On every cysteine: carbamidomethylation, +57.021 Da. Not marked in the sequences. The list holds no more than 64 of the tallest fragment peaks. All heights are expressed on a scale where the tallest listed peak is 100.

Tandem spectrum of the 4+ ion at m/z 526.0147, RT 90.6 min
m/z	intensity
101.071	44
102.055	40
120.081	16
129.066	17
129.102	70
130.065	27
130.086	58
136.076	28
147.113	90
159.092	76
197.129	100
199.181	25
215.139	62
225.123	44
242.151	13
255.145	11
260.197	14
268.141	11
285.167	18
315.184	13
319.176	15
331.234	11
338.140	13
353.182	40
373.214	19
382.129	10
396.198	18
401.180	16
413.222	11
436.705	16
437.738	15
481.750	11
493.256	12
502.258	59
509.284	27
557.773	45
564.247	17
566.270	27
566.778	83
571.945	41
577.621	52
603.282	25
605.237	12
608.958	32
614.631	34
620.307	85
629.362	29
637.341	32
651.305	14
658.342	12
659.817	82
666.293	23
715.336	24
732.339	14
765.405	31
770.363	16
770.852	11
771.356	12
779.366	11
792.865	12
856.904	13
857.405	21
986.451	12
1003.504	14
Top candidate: ELQRQQWEEEEREALK (secure, 99%)
PTMs: none
Formula: C89H141N27O32
Theoretical neutral mass: 2100.0236 Da
Mass error: +2.9 ppm
Cleavages seen: 10 of 15
Source protein: Coiled-coil domain-containing protein 174 (CCDC174, Q6PII3)
Protein's organism: Homo sapiens
Neutral mass: 2100.030 Da
Order not shown by the fragments: E1-L2, R4-Q6, E11-E13
Fragment matches: 101.071 Imm-Q; 102.055 a1; 129.102 y1-H2O; 130.086 y1-NH3; 147.113 y1; 159.092 Imm-W; 215.139 a2; 225.123 b2-H2O; 242.151 LQ internal; 255.145 b4-H2O^2; 260.197 y2; 285.167 QR internal; 319.176 b5-H2O^2; 331.234 y3; 353.182 b3-H2O; 373.214 y6^2; 437.738 y7^2; 493.256 y8-H2O^2; 502.258 y8^2; 509.284 b4-H2O; 557.773 y9-H2O^2; 566.778 y9^2; 577.621 y13^3; 620.307 y14^3; 637.341 b5-H2O; 651.305 y10-NH3^2; 659.817 y10^2; 715.336 y11-NH3^2; 765.405 b6-H2O; 779.366 y12-NH3^2; 1003.504 y8

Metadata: The sample comes from Homo sapiens. Sample details: material: colorectal tissue, microdissected cells (FFPE); clinical group: adenoma. Proteolysis was carried out with trypsin. Fragment ions were generated by HCD.